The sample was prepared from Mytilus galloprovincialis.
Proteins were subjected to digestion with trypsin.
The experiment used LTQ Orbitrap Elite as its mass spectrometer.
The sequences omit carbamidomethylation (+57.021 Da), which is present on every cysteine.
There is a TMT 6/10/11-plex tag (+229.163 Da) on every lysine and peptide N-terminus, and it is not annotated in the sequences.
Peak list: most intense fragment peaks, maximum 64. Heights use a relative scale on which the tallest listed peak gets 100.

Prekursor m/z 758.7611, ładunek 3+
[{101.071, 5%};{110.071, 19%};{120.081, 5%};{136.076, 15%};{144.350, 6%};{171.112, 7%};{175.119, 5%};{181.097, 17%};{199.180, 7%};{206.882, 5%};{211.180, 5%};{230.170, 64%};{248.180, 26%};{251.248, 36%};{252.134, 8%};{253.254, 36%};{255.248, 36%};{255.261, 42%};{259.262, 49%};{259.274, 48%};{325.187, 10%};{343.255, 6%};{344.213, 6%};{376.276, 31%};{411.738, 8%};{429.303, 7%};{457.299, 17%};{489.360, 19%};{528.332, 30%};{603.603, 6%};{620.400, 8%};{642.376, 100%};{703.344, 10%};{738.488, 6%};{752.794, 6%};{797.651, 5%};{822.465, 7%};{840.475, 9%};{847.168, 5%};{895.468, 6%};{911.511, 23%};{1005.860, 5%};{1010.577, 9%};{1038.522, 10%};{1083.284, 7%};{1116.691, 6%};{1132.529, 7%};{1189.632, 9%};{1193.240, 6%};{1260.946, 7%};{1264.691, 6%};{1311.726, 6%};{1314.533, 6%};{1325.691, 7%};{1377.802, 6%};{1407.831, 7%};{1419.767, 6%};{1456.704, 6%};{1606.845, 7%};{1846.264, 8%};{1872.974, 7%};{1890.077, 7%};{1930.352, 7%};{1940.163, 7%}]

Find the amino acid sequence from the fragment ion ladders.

Precursor m/z 758.7611 at 3+ works out to 2273.261 Da neutral mass.

y series (read from the C-terminus; start 19.018, water plus a proton):
y1 376.276: +357.258 = K(+229.16)
y2 489.360: +113.084 = L/I
y3 620.400: +131.040 = M
y(n) 1038.522: +418.122 = a gap that this step does not resolve
y(n) 1264.691: +226.169 = possibly L/I + L/I
Spacing between the final y ion and MH+: 1009.58 = a gap that this step does not resolve

From a start of one proton (1.007), the b ions read from the N-terminal end:
b1 344.213: +343.206 = N with the terminal +229.16
b2 457.299: +113.086 = L/I
b3 528.332: +71.033 = A
b4 642.376: +114.044 = N
b6 840.475: +198.099 = a gap, perhaps P + T
b7 911.511: +71.036 = A
b8 1010.577: +99.066 = V

These steps get as far as NLAN<198.099>AV<226.169><418.122>MLK, leaving the gaps open. L is written for L/I.

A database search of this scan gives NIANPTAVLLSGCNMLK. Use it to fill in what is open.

198.099 Da is PT, whose residues add up to 198.100.
226.169 Da is LL, whose residues add up to 226.168.
418.122 Da is SGC[Carbamidomethyl]N, whose residues add up to 418.127.
Calculated mass 2273.264 Da; observed 2273.261 Da.

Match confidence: 99%
Peak labels: 230.170 -> tag ion, 344.213 -> b1, 376.276 -> y1, 429.303 -> a2, 457.299 -> b2, 489.360 -> y2, 528.332 -> b3, 620.400 -> y3, 642.376 -> b4, 822.465 -> b6-H2O, 840.475 -> b6, 911.511 -> b7, 1010.577 -> b8, 1038.522 -> y7, 1264.691 -> y9